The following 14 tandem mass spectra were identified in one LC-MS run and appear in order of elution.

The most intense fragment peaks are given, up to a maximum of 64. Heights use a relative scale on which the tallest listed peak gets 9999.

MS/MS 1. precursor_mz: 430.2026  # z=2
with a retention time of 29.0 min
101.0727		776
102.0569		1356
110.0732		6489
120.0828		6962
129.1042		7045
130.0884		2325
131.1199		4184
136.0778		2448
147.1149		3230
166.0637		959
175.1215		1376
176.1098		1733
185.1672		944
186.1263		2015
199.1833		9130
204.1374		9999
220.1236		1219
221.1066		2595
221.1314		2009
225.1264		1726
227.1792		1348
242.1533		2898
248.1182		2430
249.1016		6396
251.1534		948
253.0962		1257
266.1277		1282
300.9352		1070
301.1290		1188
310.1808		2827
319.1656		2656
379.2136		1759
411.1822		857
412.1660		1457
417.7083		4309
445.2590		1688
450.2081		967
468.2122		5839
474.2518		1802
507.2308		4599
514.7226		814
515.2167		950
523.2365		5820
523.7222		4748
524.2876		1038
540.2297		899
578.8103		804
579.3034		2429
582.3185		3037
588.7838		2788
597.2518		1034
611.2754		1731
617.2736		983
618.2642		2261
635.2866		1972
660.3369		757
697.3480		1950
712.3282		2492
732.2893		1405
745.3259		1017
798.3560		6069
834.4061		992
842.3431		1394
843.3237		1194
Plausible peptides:
* FTDADYK: fairly confident
Marked peaks:
120.0828,F immonium
130.0884,y1-17
136.0778,Y immonium
147.1149,y1
221.1314,a2
310.1808,y2
611.2754,y5
712.3282,y6

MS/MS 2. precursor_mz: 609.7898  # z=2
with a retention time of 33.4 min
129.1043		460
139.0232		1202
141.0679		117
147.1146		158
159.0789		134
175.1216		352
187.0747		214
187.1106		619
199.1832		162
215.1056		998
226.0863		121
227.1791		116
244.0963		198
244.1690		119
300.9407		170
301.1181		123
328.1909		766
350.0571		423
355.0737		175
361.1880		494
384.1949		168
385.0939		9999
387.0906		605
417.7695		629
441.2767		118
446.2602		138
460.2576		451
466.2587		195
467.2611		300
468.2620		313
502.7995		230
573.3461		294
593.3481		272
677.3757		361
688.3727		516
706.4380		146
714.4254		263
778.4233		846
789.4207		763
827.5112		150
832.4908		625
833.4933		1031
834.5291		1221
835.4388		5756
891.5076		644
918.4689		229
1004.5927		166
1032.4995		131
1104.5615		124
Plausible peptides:
* ADNETDIVGER: fairly confident
Marked peaks:
159.0789,a2
175.1216,y1
187.0747,b2
301.1181,b3
361.1880,y3
460.2576,y4
573.3461,y5
688.3727,y6
789.4207,y7
918.4689,y8
Probably co-isolated: DVILTSAM(ox)KPK/2 at m/z 609.85, with y1 147.1146, b2 215.1056, y2 244.1690, b3 328.1909, b4 441.2767, y6 677.3757, y7 778.4233, y8 891.5076, y9 1004.5927

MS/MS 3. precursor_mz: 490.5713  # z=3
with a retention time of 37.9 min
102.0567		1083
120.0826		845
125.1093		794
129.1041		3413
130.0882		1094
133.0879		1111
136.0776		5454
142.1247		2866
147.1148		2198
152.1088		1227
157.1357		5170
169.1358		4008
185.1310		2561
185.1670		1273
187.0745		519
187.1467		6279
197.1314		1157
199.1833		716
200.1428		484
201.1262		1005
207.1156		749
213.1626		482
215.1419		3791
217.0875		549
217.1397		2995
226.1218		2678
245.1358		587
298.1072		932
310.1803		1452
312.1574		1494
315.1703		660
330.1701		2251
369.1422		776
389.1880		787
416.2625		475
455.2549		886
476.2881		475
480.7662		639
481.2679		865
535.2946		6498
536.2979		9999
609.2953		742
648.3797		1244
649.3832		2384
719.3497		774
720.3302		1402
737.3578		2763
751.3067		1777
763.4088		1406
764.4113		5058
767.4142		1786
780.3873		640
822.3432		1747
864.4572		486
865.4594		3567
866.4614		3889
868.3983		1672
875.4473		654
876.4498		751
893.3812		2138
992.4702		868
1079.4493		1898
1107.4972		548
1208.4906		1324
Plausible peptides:
* YAKDPDDEEFLK: fairly confident
Marked peaks:
102.0567,E immonium
120.0826,F immonium
129.1041,y1-18
130.0882,y1-17
136.0776,Y immonium
147.1148,y1
207.1156,a2
609.2953,y10-18(2+)
780.3873,y6
992.4702,y8
1107.4972,y9
Probably co-isolated: LTDIPQYK/2 at m/z 489.28, with b2 215.1419, y2 310.1803, b3 330.1701, y4 535.2946, y5 648.3797, y6 763.4088, y7 864.4572

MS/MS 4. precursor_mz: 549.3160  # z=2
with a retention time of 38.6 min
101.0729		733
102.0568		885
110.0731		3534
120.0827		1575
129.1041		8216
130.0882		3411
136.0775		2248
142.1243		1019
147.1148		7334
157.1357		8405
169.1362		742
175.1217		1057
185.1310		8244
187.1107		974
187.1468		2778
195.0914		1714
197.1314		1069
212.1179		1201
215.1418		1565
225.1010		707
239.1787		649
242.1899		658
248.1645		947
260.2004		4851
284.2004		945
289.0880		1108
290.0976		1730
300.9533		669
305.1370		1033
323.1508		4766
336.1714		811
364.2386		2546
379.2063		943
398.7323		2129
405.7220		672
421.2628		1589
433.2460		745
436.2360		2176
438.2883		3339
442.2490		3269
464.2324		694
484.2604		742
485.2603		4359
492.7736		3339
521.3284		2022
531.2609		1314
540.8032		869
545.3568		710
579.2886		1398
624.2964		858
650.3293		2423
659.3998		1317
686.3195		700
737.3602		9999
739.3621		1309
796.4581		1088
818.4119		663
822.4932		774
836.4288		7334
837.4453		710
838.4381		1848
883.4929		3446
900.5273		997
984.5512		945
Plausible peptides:
* LTSHNWVLK: confident
Marked peaks:
110.0731,H immonium
129.1041,y1-18
130.0882,y1-17
147.1148,y1
187.1468,a2
197.1314,b2-18
215.1418,b2
242.1899,y2-18
260.2004,y2
398.7323,y6(2+)
433.2460,y7-18(2+)
442.2490,y7(2+)
484.2604,y8-17(2+)
492.7736,y8(2+)
540.8032,parent-17(2+)
545.3568,y4
659.3998,y5
739.3621,b6
796.4581,y6
838.4381,b7
883.4929,y7

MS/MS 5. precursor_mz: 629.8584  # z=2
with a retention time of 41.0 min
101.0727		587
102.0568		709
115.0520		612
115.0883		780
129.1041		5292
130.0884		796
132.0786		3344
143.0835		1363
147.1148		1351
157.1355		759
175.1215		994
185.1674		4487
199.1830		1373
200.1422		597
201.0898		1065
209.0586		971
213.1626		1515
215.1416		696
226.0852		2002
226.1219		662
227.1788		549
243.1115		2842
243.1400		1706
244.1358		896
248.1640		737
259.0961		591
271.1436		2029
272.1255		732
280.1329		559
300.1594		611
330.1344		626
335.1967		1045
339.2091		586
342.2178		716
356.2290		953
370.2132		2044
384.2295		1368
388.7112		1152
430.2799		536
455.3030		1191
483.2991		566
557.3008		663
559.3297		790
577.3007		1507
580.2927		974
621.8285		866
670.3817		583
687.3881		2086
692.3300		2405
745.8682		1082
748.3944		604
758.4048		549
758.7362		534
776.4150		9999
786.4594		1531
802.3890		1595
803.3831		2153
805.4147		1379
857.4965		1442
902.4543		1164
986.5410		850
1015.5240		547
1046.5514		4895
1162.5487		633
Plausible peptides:
* VIGGGVPVGAYGGR: fairly confident
Marked peaks:
175.1215,y1
185.1674,a2
213.1626,b2
271.1436,internal GGGV
384.2295,b5
388.7112,y8(2+)
455.3030,a6
483.2991,b6
580.2927,y6
776.4150,y8
1046.5514,y12
Probably co-isolated: NQLLDKAELAEKDNQLDNQSTK/4 at m/z 629.58, with y1 147.1148, b2 243.1115, y2 248.1640, y3 335.1967, y5 577.3007, y6 692.3300, y7 805.4147, y10 1162.5487

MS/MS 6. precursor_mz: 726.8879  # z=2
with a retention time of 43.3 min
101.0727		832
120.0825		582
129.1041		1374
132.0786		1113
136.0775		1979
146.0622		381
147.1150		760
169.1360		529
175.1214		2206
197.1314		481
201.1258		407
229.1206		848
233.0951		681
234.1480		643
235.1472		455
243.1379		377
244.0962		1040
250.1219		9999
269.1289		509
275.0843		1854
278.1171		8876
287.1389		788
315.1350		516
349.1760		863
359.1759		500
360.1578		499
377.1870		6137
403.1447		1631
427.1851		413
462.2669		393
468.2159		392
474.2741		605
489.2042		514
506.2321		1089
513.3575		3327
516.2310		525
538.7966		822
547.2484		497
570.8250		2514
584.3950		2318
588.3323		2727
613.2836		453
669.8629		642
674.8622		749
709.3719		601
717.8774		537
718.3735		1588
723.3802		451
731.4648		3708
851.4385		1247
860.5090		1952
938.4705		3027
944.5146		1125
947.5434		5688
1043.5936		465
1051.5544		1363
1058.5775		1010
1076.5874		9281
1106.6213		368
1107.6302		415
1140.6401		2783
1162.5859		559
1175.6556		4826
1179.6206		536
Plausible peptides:
* NYVESEFAPLKR: confident
Marked peaks:
120.0825,F immonium
136.0775,Y immonium
175.1214,y1
201.1258,internal VE-28
229.1206,internal VE
250.1219,a2
278.1171,b2
359.1759,b3-18
360.1578,b3-17
377.1870,b3
474.2741,y8(2+)
489.2042,b4-17
506.2321,b4
513.3575,y4
538.7966,y9(2+)
584.3950,y5
588.3323,y10(2+)
669.8629,y11(2+)
717.8774,parent-18(2+)
718.3735,parent-17(2+)
731.4648,y6
860.5090,y7
947.5434,y8
1058.5775,y9-18
1076.5874,y9
1175.6556,y10
Probably co-isolated: NC(cam)QLSGANFIDSK/2 at m/z 727.35, with y1 147.1150, y2 234.1480, b2 275.0843, y3 349.1760, b3 403.1447, b4 516.2310, y6 723.3802, y8 851.4385, y9 938.4705, y10 1051.5544, y11 1179.6206

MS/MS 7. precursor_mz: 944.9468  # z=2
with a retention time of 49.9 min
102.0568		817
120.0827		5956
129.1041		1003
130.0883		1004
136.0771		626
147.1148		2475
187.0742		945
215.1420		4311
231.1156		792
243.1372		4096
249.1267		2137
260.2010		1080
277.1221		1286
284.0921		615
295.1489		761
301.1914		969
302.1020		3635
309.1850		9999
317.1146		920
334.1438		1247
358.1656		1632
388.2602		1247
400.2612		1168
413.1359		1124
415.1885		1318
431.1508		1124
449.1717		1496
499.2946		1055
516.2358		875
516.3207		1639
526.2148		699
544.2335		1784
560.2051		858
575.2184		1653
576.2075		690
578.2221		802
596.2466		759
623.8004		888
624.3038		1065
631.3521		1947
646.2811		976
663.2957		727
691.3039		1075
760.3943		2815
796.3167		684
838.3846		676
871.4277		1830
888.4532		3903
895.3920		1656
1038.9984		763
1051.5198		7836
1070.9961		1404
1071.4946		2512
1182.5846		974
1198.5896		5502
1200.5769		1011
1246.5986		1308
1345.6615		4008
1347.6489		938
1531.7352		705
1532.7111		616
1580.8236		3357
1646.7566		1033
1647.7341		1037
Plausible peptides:
* LEDGEFFYQEDQQIK: confident
Marked peaks:
102.0568,E immonium
120.0827,F immonium
129.1041,y1-18
130.0883,y1-17
136.0771,Y immonium
147.1148,y1
187.0742,internal GE
215.1420,a2
243.1372,b2
249.1267,internal EF-28
260.2010,y2
277.1221,internal EF
284.0921,internal EDG-18
295.1489,internal FF
302.1020,internal EDG
334.1438,internal GEF
358.1656,b3
388.2602,y3
415.1885,b4
449.1717,internal DGEF
499.2946,y4-17
516.2358,a5
516.3207,y4
544.2335,b5
631.3521,y5
691.3039,b6
760.3943,y6
871.4277,y7-17
888.4532,y7
1051.5198,y8
1198.5896,y9
1345.6615,y10
1531.7352,y12
1646.7566,y13

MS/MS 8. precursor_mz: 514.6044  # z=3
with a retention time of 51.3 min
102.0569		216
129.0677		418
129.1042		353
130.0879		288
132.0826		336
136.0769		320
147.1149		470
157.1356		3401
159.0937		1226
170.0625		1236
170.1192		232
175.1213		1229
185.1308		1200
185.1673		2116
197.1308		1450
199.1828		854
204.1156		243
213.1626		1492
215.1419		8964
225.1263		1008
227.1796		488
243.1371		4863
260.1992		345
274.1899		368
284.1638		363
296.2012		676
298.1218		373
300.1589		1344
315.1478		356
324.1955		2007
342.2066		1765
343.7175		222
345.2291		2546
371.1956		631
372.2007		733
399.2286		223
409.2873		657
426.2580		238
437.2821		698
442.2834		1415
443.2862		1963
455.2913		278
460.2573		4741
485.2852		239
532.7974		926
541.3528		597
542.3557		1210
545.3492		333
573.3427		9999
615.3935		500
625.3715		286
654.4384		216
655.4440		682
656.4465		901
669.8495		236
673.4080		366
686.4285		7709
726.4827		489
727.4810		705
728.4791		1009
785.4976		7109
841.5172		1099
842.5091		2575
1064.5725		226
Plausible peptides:
* WQYPNDIDHILK: fairly confident
Marked peaks:
129.1042,y1-18
130.0879,y1-17
136.0769,Y immonium
147.1149,y1
159.0937,W immonium
260.1992,y2
298.1218,b2-17
315.1478,b2
532.7974,y9(2+)
625.3715,y5
669.8495,y11-17(2+)
1064.5725,y9

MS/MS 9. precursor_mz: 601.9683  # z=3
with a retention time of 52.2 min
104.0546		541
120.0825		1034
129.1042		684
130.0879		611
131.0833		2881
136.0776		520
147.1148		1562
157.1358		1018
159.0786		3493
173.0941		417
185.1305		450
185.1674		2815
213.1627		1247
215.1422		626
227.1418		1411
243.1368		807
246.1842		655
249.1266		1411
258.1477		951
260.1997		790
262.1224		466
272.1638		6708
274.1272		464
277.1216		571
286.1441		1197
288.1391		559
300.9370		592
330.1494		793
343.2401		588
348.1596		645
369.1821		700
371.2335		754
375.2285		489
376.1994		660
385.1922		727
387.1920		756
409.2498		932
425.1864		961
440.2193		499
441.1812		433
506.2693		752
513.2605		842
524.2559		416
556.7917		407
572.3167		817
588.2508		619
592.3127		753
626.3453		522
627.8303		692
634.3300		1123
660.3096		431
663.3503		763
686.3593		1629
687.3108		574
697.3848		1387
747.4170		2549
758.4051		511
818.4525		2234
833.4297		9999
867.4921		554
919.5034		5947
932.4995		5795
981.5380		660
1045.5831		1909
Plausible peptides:
* EFAMAAAMNGIALHGGSR: fairly confident
Marked peaks:
104.0546,M immonium
120.0825,F immonium
249.1266,a2
277.1216,b2
330.1494,b3-18
348.1596,b3
376.1994,y4
513.2605,y5
556.7917,y11(2+)
592.3127,y12(2+)
626.3453,y6
627.8303,y13(2+)
663.3503,y14(2+)
697.3848,y7
867.4921,y9
981.5380,y10
Probably co-isolated: DGITALQMDIK/2 at m/z 602.82, with y1 147.1148, y2 260.1997, b3 286.1441, y3 375.2285, b4 387.1920, y4 506.2693, y5 634.3300, y6 747.4170, y7 818.4525, y8 919.5034

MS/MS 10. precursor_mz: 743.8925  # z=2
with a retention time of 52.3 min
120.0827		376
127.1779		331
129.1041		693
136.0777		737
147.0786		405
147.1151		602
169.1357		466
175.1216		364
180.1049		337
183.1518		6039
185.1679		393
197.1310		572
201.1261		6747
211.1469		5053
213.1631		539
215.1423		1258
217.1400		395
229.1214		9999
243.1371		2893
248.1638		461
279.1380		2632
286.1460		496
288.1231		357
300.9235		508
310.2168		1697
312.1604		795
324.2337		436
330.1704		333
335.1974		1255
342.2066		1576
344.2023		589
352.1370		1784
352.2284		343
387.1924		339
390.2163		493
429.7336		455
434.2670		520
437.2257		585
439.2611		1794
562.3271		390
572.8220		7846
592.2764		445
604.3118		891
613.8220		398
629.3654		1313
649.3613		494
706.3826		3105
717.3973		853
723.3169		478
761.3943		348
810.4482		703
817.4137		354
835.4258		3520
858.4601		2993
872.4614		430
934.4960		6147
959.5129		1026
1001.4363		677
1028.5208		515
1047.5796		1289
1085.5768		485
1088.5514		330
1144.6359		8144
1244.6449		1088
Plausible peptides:
* IEVGETPLEC(cam)ALR: fairly confident
Marked peaks:
175.1216,y1
215.1423,a2
243.1371,b2
342.2066,b3
429.7336,y7(2+)
613.8220,y11-18(2+)
858.4601,y7
959.5129,y8
1088.5514,y9
1244.6449,y11
Probably co-isolated: DILPIVEGSQVSTK/2 at m/z 743.43, with y1 147.1151, b2 229.1214, y2 248.1638, y3 335.1974, y4 434.2670, b4 439.2611, y5 562.3271, y6 649.3613, y7 706.3826, y8 835.4258, y9 934.4960, y10 1047.5796, y11 1144.6359

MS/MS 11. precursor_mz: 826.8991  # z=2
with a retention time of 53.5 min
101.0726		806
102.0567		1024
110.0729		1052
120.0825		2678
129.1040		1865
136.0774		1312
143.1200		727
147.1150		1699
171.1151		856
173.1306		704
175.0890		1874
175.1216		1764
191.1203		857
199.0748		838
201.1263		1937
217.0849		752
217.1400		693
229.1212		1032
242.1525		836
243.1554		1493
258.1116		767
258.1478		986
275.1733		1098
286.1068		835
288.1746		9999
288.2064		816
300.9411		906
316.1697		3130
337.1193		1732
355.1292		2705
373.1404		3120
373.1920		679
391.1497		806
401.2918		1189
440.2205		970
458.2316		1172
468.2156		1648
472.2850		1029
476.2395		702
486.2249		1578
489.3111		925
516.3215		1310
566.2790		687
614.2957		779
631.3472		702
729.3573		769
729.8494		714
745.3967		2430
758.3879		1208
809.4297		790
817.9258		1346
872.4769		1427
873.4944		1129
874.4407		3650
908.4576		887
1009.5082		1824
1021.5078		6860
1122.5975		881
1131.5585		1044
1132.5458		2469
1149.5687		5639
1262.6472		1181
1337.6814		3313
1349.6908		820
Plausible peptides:
* ESSSIQFENDDLLR: fairly confident
Marked peaks:
101.0726,Q immonium
102.0567,a1
120.0825,F immonium
173.1306,internal SI-28
175.1216,y1
199.0748,b2-18
201.1263,internal SI
217.0849,b2
229.1212,internal DL
242.1525,internal IQ
286.1068,b3-18
288.2064,y2
373.1404,b4-18
391.1497,b4
401.2918,y3
486.2249,b5-18
516.3215,y4
566.2790,y9-18(2+)
631.3472,y5
745.3967,y6
874.4407,y7
1021.5078,y8
1131.5585,y9-18
1132.5458,y9-17
1149.5687,y9
1262.6472,y10
1349.6908,y11

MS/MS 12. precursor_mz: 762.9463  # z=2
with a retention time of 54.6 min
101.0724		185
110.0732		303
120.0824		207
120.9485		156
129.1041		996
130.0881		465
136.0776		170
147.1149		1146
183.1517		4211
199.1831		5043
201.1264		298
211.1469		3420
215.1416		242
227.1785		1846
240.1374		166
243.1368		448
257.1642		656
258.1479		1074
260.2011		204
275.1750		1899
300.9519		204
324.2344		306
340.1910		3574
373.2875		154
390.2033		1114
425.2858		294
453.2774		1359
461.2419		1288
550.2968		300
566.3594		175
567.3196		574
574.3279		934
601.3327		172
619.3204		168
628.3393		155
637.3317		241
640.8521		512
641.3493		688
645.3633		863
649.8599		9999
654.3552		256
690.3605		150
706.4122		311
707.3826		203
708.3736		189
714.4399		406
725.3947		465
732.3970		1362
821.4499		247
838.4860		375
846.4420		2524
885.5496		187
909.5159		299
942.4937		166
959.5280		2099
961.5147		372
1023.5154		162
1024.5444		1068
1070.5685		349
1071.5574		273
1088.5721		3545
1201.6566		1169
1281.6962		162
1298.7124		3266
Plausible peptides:
* IIPLELNSALADQK: confident
Marked peaks:
101.0724,Q immonium
129.1041,y1-18
130.0881,y1-17
147.1149,y1
183.1517,internal IP-28
199.1831,a2
211.1469,internal IP
215.1416,internal LE-28
227.1785,b2
243.1368,internal LE
257.1642,y2-18
258.1479,y2-17
275.1750,y2
324.2344,b3
340.1910,internal PLE
390.2033,y3
453.2774,internal IPLE
461.2419,y4
566.3594,b5
567.3196,internal PLELN
574.3279,y5
601.3327,y11(2+)
628.3393,y6-17
640.8521,y12-18(2+)
641.3493,y12-17(2+)
645.3633,y6
649.8599,y12(2+)
654.3552,internal PLELNS
732.3970,y7
846.4420,y8
942.4937,y9-17
959.5280,y9
1070.5685,y10-18
1088.5721,y10
1201.6566,y11
1281.6962,y12-17
1298.7124,y12

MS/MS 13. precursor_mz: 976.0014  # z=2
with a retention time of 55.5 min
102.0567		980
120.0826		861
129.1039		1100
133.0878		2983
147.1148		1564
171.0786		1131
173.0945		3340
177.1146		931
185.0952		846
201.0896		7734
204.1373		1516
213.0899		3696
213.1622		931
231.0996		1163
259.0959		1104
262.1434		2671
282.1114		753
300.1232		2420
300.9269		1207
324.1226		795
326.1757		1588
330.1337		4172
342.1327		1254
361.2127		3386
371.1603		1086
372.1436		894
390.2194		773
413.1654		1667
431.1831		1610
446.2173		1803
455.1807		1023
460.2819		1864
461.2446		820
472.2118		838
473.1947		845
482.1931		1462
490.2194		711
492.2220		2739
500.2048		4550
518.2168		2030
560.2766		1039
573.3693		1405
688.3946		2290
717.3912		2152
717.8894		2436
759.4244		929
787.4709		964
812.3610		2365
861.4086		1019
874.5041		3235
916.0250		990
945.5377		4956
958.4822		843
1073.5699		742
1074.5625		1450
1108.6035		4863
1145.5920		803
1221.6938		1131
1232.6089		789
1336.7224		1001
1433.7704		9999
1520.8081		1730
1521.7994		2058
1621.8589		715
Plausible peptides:
* AEETSPDLYASVDLVVDK: fairly confident
Marked peaks:
102.0567,E immonium
129.1039,y1-18
147.1148,y1
173.0945,a2
185.0952,internal SP
201.0896,b2
213.0899,internal PD
213.1622,internal LV
231.0996,internal ET
259.0959,internal EE
262.1434,y2
282.1114,internal SPD-18
300.1232,internal SPD
326.1757,internal PDL
330.1337,b3
361.2127,y3
431.1831,b4
460.2819,y4
490.2194,a5
500.2048,b5-18
518.2168,b5
560.2766,internal PDLYA
573.3693,y5
688.3946,y6
717.3912,y13(2+)
717.8894,y13(2+) isotope
787.4709,y7
874.5041,y8
945.5377,y9
1108.6035,y10
1221.6938,y11
1336.7224,y12
1433.7704,y13
1520.8081,y14
1521.7994,y14 isotope
1621.8589,y15

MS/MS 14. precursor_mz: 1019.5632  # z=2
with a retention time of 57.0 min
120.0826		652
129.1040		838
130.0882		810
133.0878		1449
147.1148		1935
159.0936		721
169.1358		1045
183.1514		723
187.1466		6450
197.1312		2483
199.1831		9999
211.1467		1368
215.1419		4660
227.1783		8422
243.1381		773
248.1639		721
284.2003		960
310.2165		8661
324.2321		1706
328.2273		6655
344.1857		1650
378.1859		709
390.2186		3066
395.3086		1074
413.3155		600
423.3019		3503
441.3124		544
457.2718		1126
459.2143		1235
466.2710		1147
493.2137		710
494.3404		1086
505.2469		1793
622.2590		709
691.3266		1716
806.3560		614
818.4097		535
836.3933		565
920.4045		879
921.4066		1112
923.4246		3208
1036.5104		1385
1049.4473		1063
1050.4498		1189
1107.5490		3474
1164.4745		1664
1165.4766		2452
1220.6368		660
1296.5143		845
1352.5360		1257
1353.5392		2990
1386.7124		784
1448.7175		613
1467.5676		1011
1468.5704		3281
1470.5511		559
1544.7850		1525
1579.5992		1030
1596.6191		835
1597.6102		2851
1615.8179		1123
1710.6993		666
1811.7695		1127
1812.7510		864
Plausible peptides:
* VPIIAGTGSFNTAETIAFTK: fairly confident
Marked peaks:
120.0826,F immonium
129.1040,y1-18
130.0882,y1-17
147.1148,y1
169.1358,a2
197.1312,b2
248.1639,y2
310.2165,b3
324.2321,internal PII
344.1857,internal ETI
395.3086,a4
423.3019,b4
466.2710,y4
494.3404,b5
1386.7124,y13
1544.7850,y15
1615.8179,y16
Probably co-isolated: IIFSENNIAISTLEDC(cam)AK/2 at m/z 1019.52, with b2 227.1783, y3 378.1859, y4 493.2137, y5 622.2590, b7 818.4097, y7 836.3933, y8 923.4246, y9 1036.5104, y10 1107.5490, y11 1220.6368, y13 1448.7175

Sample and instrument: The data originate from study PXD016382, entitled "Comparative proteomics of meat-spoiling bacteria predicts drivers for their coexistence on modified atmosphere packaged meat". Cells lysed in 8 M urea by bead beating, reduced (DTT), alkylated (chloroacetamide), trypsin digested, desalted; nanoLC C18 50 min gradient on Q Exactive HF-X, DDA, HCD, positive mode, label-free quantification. Conditions of this sample: material: bacterial cells; medium: meat simulation medium; time: exponential growth phase. Protein digestion was performed with trypsin. Spectra from Q Exactive HF-X, fragmentation method HCD.